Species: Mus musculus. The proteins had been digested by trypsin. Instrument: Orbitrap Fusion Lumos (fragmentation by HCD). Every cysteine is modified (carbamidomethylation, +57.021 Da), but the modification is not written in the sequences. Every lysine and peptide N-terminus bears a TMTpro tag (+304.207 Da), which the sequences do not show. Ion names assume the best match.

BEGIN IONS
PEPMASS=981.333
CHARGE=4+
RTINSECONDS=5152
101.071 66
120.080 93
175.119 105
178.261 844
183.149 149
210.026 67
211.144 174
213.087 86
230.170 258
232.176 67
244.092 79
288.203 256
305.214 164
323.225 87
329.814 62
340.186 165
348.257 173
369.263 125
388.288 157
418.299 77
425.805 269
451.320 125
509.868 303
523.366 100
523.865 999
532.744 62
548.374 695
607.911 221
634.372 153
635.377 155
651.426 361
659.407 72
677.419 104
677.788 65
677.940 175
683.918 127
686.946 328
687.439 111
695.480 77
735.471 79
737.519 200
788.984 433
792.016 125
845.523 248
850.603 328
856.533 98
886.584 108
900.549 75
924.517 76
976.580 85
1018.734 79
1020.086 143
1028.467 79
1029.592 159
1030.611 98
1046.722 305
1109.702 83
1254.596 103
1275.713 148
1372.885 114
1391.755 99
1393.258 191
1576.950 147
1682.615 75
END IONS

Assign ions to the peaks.
y1 +K 451.320 | y2 +P 548.374 | y3 +E 677.419 | y6²⁺ +EQK 683.918 | y8 +PI 1576.950 | y8²⁺ 788.984 | y9²⁺ +L 845.523 | y11²⁺ +FD 976.580 | y12²⁺ +S 1020.086 | y17²⁺ 1275.713 | b1 +K 737.519 | b1²⁺ 369.263 | b2 +L 850.603 | b2²⁺ 425.805 | b4 +PV 1046.722 | b4²⁺ 523.865 | b6²⁺ +PA 607.911 | b7²⁺ +S 651.426 | b8 +A 1372.885 | b8²⁺ 686.946 | b9²⁺ +P 735.471 | b10²⁺ +L 792.016 | b11²⁺ +E 856.533 | y3-H2O 659.407 | b8-H2O²⁺ 677.940 | a4 1018.734 | int. LP-CO 183.149 | int. LP 211.144 | int. PLE 340.186 | int. PIEQK 900.549 | int. PIEQKE 1029.592 | imm. Q 101.071 | imm. F 120.080 | whole tag 305.214

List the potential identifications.
1) KLPVPASAPLETASFDLPIEQKEPK (confidence 0.99)

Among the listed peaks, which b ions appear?
b1, b2, b4, b6, b7, b8, b9, b10 and b11.

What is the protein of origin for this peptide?
Cardiomyopathy-associated protein 5 (Cmya5, Q70KF4), residues 1742 to 1766.